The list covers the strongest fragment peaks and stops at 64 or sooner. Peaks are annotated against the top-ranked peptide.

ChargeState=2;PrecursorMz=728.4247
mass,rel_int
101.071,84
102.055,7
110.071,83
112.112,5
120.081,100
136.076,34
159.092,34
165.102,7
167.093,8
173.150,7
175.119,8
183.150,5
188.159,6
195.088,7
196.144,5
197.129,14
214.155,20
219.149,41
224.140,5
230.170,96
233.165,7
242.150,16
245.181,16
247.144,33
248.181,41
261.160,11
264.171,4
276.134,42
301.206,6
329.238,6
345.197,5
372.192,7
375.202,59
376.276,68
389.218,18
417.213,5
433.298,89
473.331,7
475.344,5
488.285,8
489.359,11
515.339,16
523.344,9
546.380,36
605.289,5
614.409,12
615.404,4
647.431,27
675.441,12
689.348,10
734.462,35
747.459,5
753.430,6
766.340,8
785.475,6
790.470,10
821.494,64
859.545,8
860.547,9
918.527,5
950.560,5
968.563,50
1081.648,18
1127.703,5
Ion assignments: 101.071 (immonium Q), 120.081 (immonium F), 214.155 (internal QL-CO), 219.149 (a2), 230.170 (tag ion), 233.165 (internal LF-CO), 242.150 (internal QL), 247.144 (b2), 261.160 (internal LF), 276.134 (internal FQ), 375.202 (b3), 376.276 (y1), 389.218 (internal FQL), 433.298 (y2), 488.285 (b4), 546.380 (y3), 647.431 (y4), 734.462 (y5), 821.494 (y6), 950.560 (y7-H2O), 968.563 (y7), 1081.648 (y8)
Candidates:
1. VFQLFSSTLGK(tmt) (confidence 99%)
Elemental formula: C66[13C]4H111N14[15N]O18; Monoisotopic mass: 1454.8336 Da; Precursor mass error: +0.9 ppm; Share of listed intensity explained: 66%; Backbone bonds with an ion: 9 of 10; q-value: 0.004; Neutral mass: 1454.835 Da; Order not fixed by the main ion series: V1-F2

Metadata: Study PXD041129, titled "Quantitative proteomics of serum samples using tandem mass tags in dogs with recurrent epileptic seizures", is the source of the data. The sample material stems from Canis lupus. Sample details: material: serum. Proteins were proteolysed with trypsin. Instrument for these spectra: Q Exactive.